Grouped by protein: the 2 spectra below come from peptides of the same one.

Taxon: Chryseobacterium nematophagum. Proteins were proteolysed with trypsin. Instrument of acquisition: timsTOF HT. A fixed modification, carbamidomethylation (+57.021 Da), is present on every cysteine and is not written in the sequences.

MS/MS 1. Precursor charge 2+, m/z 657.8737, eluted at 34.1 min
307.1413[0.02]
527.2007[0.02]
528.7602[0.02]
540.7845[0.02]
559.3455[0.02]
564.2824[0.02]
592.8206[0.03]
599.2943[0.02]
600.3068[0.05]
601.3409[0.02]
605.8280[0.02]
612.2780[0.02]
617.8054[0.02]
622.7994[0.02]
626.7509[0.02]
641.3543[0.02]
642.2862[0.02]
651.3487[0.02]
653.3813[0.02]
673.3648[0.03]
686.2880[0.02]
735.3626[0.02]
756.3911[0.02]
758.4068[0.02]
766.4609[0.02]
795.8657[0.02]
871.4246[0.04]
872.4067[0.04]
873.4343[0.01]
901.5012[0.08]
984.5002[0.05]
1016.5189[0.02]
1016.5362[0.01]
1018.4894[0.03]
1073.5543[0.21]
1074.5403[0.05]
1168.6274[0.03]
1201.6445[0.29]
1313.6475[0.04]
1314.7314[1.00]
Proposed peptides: {"IKGDNIDN(+0.98)ILAK": "99%"}
Fragment assignments:
307.1413[0.02] ?
527.2007[0.02] ?
528.7602[0.02] y_10-NH3++
540.7845[0.02] b_10-NH3++
559.3455[0.02] y_5+
564.2824[0.02] ?
592.8206[0.03] y_11-NH3++
599.2943[0.02] ?
600.3068[0.05] ?
601.3409[0.02] ?
605.8280[0.02] ?
612.2780[0.02] ?
617.8054[0.02] ?
622.7994[0.02] ?
626.7509[0.02] ?
641.3543[0.02] b_6+
642.2862[0.02] ?
651.3487[0.02] ?
653.3813[0.02] ?
673.3648[0.03] ?
686.2880[0.02] ?
735.3626[0.02] ?
756.3911[0.02] b_7+
758.4068[0.02] ?
766.4609[0.02] ?
795.8657[0.02] ?
871.4246[0.04] b_8+
872.4067[0.04] ?
873.4343[0.01] ?
901.5012[0.08] y_8+
984.5002[0.05] b_9+
1016.5189[0.02] y_9+
1016.5362[0.01] ?
1018.4894[0.03] ?
1073.5543[0.21] y_10+
1074.5403[0.05] ?
1168.6274[0.03] b_11+
1201.6445[0.29] y_11+
1313.6475[0.04] ?
1314.7314[1.00] precursor+

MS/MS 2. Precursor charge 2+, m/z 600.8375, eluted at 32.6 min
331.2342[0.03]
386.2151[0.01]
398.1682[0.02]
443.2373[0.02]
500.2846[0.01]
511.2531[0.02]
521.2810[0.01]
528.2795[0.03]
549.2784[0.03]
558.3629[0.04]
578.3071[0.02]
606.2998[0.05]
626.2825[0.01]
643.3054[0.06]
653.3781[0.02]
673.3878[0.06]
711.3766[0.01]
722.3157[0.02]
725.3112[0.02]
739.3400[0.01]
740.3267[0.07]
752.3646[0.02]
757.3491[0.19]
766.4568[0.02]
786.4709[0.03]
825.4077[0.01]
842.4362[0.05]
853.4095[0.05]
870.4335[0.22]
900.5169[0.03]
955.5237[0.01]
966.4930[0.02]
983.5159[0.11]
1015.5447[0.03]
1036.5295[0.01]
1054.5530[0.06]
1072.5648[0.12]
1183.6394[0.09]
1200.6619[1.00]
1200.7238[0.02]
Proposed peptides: {"KGDNIDNILAK": "99%"}
Fragment assignments:
331.2342[0.03] y_3+
386.2151[0.01] ?
398.1682[0.02] b_4-NH3+
443.2373[0.02] ?
500.2846[0.01] a_5+
511.2531[0.02] b_5-NH3+
521.2810[0.01] ?
528.2795[0.03] b_5+
549.2784[0.03] ?
558.3629[0.04] y_5+
578.3071[0.02] ?
606.2998[0.05] ?
626.2825[0.01] b_6-NH3+
643.3054[0.06] b_6+
653.3781[0.02] ?
673.3878[0.06] y_6+
711.3766[0.01] ?
722.3157[0.02] ?
725.3112[0.02] ?
739.3400[0.01] b_7-H2O+
740.3267[0.07] b_7-NH3+
752.3646[0.02] ?
757.3491[0.19] b_7+
766.4568[0.02] ?
786.4709[0.03] y_7+
825.4077[0.01] ?
842.4362[0.05] a_8+
853.4095[0.05] b_8-NH3+
870.4335[0.22] b_8+
900.5169[0.03] y_8+
955.5237[0.01] a_9+
966.4930[0.02] b_9-NH3+
983.5159[0.11] b_9+
1015.5447[0.03] y_9+
1036.5295[0.01] ?
1054.5530[0.06] b_10+
1072.5648[0.12] y_10+
1183.6394[0.09] ?
1200.6619[1.00] precursor+
1200.7238[0.02] ?

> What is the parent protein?
DUF4403 family protein (D1632_02545, A0A3M7LI18).

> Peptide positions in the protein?
IKGDNIDNILAK (109-120), KGDNIDNILAK (110-120).

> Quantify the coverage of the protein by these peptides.
They cover 12 of 443 residues (3%).